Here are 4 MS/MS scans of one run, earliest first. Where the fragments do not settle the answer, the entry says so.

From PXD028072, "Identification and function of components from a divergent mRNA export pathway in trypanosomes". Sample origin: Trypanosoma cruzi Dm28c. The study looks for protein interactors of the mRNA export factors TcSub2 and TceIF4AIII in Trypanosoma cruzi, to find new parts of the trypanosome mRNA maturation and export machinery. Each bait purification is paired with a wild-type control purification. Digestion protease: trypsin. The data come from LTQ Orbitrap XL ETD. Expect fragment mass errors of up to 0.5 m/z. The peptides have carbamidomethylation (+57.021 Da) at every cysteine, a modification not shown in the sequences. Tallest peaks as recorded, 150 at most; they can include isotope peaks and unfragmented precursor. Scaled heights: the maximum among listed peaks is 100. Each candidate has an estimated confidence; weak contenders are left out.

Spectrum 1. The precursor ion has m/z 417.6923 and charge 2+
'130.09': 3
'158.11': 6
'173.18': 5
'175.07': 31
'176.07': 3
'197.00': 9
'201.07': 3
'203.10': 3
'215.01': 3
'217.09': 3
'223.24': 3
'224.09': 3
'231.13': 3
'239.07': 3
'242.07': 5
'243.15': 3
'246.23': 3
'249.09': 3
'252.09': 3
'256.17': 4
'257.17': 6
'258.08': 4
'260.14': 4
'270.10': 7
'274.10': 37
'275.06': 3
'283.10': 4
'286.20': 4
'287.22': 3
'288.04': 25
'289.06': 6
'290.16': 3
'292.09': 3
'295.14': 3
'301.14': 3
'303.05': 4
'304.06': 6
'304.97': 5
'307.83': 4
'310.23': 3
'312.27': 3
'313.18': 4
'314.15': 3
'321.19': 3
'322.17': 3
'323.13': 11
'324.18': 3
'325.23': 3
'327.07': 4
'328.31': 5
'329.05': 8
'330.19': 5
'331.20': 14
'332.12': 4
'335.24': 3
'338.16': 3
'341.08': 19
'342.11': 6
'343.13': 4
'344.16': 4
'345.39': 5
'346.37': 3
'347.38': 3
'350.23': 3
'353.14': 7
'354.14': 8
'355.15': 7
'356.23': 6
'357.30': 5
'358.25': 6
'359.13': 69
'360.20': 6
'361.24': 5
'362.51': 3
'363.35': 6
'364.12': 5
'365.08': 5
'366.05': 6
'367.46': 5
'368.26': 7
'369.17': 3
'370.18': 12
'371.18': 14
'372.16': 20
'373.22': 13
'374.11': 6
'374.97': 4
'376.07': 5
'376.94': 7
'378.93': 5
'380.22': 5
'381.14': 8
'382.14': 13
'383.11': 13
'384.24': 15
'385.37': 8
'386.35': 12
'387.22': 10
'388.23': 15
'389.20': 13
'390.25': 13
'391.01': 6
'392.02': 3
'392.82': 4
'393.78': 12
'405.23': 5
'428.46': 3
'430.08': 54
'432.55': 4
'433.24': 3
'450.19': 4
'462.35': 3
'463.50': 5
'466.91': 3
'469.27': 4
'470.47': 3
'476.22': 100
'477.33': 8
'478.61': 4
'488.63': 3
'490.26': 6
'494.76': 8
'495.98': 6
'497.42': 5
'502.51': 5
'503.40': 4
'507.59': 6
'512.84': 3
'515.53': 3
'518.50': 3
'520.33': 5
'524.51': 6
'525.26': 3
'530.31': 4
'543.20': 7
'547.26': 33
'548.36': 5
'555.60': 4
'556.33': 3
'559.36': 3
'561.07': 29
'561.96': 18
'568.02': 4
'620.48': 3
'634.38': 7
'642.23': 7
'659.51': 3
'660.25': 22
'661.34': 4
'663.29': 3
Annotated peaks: 175.07: y1, 274.10: y2, 405.23: y3, 476.22: y4, 547.26: y5, 288.04: b3, 359.13: b4, 430.08: b5, 561.07: b6, 660.25: b7, 388.23: y3-NH3, 341.08: b4-H2O, 360.20: b4 iso1, 477.33: y4 iso1, 548.36: y5 iso1, 661.34: b7 iso1
Suggested sequence: (+27.99)-SGDAAMVR [85%]
Modified residues: formylation on the N-terminus
Chemical formula: C32H55N11O13S
Theoretical neutral mass: 833.3702 Da
Share of listed intensity explained: 39%
Backbone bonds with an ion: 5 of 7

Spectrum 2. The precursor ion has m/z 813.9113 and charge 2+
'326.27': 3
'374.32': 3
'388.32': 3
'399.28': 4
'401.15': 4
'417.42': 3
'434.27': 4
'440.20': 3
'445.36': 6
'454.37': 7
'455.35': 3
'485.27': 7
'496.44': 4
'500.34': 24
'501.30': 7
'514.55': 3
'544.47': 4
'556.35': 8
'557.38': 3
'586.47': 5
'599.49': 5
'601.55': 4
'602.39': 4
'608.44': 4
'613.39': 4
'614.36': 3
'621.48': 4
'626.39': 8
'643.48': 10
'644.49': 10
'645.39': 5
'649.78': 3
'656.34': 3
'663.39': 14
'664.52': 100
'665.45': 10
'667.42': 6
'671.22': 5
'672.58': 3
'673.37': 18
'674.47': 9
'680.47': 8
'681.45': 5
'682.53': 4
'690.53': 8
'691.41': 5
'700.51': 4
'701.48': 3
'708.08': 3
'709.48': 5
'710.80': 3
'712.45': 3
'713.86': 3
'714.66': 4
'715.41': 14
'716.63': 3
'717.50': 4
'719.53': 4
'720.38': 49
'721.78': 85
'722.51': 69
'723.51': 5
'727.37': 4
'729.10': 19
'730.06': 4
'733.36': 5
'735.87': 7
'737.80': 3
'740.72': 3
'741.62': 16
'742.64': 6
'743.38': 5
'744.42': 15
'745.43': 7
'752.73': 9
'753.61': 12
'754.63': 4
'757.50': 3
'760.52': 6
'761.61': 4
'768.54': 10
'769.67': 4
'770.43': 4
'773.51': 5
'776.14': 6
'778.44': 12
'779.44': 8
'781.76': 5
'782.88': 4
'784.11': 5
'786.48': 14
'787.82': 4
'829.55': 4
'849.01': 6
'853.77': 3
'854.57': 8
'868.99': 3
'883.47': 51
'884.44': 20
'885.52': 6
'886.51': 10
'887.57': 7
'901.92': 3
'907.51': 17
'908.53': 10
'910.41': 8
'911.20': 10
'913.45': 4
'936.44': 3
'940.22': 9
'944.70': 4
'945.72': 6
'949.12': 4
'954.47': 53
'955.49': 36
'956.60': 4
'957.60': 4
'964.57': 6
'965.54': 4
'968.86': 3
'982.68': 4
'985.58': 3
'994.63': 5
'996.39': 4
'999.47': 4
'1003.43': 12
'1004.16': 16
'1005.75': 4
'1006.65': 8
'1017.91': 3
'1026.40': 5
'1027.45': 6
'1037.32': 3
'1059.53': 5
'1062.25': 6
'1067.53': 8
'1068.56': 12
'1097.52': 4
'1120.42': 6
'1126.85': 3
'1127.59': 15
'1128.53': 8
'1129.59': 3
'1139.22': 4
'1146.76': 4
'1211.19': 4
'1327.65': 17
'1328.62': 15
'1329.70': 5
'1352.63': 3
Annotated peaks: 500.34: y4, 663.39: y5, 720.38: y6, 883.47: y7, 954.47: y8, 1067.53: y9, 1327.65: y11, 664.52: y11++, 729.10: y12++, 778.44: y13++, 673.37: b6, 744.42: b7, 907.51: b8, 964.57: b9, 1127.59: b10, 501.30: y4 iso1, 674.47: b6 iso1, 745.43: b7 iso1, 884.44: y7 iso1, 908.53: b8 iso1, 955.49: y8 iso1, 965.54: b9 iso1, 1128.53: b10 iso1, 1328.62: y11 iso1
Suggested sequence: AVEPYIAYGYPS(+27.99)LR [85%]
Modified residues: formylation on S12
Chemical formula: C77H111N17O22
Theoretical neutral mass: 1625.8090 Da
Share of listed intensity explained: 40%
Backbone bonds with an ion: 9 of 13

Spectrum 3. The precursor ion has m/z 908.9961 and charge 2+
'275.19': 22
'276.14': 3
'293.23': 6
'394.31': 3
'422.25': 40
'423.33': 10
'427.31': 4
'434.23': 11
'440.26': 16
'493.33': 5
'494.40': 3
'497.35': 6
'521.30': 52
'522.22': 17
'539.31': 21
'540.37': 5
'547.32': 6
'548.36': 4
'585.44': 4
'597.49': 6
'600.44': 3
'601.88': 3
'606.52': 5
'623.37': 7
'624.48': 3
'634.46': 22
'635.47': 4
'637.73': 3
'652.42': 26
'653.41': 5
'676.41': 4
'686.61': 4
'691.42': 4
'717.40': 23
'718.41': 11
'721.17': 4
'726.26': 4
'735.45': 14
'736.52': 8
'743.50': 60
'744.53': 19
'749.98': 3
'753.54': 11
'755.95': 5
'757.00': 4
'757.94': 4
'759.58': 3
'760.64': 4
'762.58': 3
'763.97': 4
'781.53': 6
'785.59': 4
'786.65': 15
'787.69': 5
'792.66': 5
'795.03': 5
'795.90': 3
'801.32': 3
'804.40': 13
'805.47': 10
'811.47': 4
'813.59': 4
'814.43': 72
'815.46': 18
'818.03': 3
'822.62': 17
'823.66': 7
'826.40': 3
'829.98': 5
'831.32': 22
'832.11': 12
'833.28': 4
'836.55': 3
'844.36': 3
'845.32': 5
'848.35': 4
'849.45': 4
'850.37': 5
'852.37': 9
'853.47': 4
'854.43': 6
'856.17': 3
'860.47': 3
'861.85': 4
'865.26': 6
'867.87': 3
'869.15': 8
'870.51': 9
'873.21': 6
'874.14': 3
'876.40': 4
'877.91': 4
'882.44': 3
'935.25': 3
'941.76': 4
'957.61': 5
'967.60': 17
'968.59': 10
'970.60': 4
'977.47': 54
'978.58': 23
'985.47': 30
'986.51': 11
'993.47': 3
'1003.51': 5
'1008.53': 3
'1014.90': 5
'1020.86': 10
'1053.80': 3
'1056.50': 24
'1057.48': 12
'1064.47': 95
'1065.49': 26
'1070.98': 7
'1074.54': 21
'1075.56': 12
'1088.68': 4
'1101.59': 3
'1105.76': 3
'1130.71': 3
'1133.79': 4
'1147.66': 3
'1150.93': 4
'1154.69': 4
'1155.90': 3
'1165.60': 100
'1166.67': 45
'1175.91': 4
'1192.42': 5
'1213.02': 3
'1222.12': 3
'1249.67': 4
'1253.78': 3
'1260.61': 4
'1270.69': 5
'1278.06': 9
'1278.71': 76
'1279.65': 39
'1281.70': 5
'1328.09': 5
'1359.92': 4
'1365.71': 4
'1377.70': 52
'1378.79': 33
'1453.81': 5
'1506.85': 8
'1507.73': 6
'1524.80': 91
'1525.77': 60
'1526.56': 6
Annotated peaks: 434.23: y4, 547.32: y5, 743.50: y7, 814.43: y8, 977.47: y9, 1064.47: y10, 1165.60: y11, 1278.71: y12, 1377.70: y13, 1524.80: y14, 293.23: b2, 440.26: b3, 539.31: b4, 652.42: b5, 753.54: b6, 1003.51: b8, 1074.54: b9, 1270.69: b11, 1147.66: y11-H2O, 1506.85: y14-H2O, 275.19: b2-H2O, 422.25: b3-H2O, 521.30: b4-H2O, 634.46: b5-H2O, 735.45: b6-H2O, 985.47: b8-H2O, 1056.50: b9-H2O, 1365.71: b12-H2O, 822.62: y15-H2O++ or b7-H2O, 423.33: b3-H2O iso1, 522.22: b4-H2O iso1, 540.37: b4 iso1, 635.47: b5-H2O iso1, 653.41: b5 iso1, 736.52: b6-H2O iso1, 744.53: y7 iso1, 815.46: y8 iso1, 978.58: y9 iso1, 986.51: b8-H2O iso1, 1057.48: b9-H2O iso1, 1065.49: y10 iso1, 1075.56: b9 iso1, 1166.67: y11 iso1, 1279.65: y12 iso1, 1378.79: y13 iso1, 1525.77: y14 iso1
Suggested sequence: (+42.01)-IHFVLTSYAPVISAEK [65%]

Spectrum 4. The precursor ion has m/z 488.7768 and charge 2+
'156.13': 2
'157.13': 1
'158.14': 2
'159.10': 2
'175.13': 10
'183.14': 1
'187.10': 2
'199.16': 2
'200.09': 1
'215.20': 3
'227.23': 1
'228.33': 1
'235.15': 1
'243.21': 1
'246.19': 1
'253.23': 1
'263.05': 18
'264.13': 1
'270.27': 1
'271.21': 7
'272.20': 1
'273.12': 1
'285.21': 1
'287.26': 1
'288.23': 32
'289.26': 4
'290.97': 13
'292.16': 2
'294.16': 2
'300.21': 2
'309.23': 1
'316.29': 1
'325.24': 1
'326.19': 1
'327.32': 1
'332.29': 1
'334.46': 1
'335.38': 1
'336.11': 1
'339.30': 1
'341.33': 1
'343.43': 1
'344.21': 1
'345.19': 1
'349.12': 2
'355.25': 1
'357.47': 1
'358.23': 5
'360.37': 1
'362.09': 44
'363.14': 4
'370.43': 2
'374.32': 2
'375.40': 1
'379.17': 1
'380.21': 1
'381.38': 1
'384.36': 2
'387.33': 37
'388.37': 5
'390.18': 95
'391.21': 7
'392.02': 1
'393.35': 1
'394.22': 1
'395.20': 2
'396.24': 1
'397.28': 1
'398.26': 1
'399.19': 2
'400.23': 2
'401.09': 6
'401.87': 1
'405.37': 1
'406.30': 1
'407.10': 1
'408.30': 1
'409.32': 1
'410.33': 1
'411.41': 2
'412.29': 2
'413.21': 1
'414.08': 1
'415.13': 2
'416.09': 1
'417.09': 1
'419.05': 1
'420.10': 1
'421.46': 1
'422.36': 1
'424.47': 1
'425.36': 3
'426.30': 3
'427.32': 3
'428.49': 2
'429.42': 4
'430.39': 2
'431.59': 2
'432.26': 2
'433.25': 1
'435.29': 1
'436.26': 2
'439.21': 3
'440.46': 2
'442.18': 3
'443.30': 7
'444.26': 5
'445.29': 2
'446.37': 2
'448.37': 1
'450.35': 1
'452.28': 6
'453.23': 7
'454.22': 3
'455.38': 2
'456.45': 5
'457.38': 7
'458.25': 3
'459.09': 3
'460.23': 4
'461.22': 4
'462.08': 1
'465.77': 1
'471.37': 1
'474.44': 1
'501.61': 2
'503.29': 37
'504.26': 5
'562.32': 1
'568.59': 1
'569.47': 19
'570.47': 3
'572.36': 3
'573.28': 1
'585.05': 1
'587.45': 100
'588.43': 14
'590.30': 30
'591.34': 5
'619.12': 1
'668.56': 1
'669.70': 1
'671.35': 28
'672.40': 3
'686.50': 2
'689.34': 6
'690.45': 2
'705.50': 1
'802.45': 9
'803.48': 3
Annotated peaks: 175.13: y1, 288.23: y2, 387.33: y3, 587.45: y5, 390.18: b3, 503.29: b4, 590.30: b5, 689.34: b6, 802.45: b7, 271.21: y2-NH3, 457.38: y4-NH3, 569.47: y5-H2O, 572.36: b5-H2O, 671.35: b6-H2O, 362.09: a3, 388.37: y3 iso1, 391.21: b3 iso1, 458.25: y4-NH3 iso1, 504.26: b4 iso1, 573.28: b5-H2O iso1, 588.43: y5 iso1, 591.34: b5 iso1, 672.40: b6-H2O iso1, 690.45: b6 iso1, 803.48: b7 iso1
Suggested sequence: (+42.01)-FAELSVLR [90%]
Modified residues: acetylation on the N-terminus
Chemical formula: C45H73N11O13
Theoretical neutral mass: 975.5389 Da
Share of listed intensity explained: 68%
Backbone bonds with an ion: 5 of 7